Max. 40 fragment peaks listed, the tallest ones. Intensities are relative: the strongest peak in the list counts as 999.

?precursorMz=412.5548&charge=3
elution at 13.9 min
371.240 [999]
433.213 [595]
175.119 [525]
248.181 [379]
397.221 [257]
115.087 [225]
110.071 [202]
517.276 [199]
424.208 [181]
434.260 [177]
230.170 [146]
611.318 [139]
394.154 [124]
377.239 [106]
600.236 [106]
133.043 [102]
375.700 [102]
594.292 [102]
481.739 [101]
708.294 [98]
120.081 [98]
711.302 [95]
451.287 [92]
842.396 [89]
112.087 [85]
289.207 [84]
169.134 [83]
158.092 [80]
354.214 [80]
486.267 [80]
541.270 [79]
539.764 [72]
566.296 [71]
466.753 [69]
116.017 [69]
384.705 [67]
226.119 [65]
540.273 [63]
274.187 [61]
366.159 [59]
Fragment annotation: y1 +R 175.119; y2 +V 274.187; y3 +P 371.240; y4 +D 486.267; b1 +[+229.1629]-F 377.239; b2 +G 434.260; b3 +C[+57.0215] 594.292; b4++ +R 375.700; b5++ +D 433.213; b6++ +P 481.739; y1-NH3 158.092; y3-NH3 354.214; y7-NH3 842.396; b5-H2O++ 424.208; a3 566.296; R-NH3 immonium 112.087; F immonium 120.081; C(cam) immonium 133.043; cleaved tag 230.170
Best match: [+229.1629]-FGC[+57.0215]RDPVR, probability 99%
Theoretical neutral mass: 1234.6444 Da; Precursor error: -1.5 ppm; Backbone bonds with an ion: 7 of 7

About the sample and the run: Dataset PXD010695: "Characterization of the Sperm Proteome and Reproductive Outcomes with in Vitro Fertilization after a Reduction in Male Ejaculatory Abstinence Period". The sample comes from Homo sapiens. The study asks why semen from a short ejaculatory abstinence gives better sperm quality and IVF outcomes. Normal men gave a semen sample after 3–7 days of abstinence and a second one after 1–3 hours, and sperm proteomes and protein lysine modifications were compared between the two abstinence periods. Proteolysis was carried out with trypsin. Fragmentation by HCD; spectra measured on Orbitrap Fusion.